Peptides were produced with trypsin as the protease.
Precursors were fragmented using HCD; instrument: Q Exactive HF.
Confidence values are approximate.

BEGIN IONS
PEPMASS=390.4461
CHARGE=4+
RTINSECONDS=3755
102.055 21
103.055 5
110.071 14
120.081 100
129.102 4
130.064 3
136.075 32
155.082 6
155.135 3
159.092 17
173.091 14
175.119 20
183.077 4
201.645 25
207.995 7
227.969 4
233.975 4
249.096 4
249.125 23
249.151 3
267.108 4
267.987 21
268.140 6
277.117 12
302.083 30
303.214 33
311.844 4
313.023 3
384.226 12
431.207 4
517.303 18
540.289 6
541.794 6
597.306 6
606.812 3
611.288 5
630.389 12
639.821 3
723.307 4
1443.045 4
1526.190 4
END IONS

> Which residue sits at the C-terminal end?
Arginine, symbol R.

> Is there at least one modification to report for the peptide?
The answer is no.

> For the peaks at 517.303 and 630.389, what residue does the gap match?
The peaks are 113.086 apart, matching leucine or isoleucine (L/I) with residue mass 113.084.

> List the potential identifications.
1) FEAEWEHIDVKR	almost certain, 99%

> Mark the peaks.
102.055 Imm-E | 110.071 Imm-H | 120.081 Imm-F | 159.092 Imm-W | 175.119 y1 | 201.645 y3^2 | 249.096 int EH-H2O | 249.125 a2 | 267.108 int EH | 277.117 b2 | 303.214 y2 | 384.226 y6^2 | 517.303 y4 | 541.794 y8^2 | 597.306 y9-H2O^2 | 630.389 y5

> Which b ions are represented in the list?
b2.

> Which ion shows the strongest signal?
Peak m/z 120.081 -> Imm-F: the immonium ion of phenylalanine.

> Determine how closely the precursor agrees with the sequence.
Against the calculated m/z of 390.4467, the error is -1.5 ppm.

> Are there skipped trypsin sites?
1, after K11.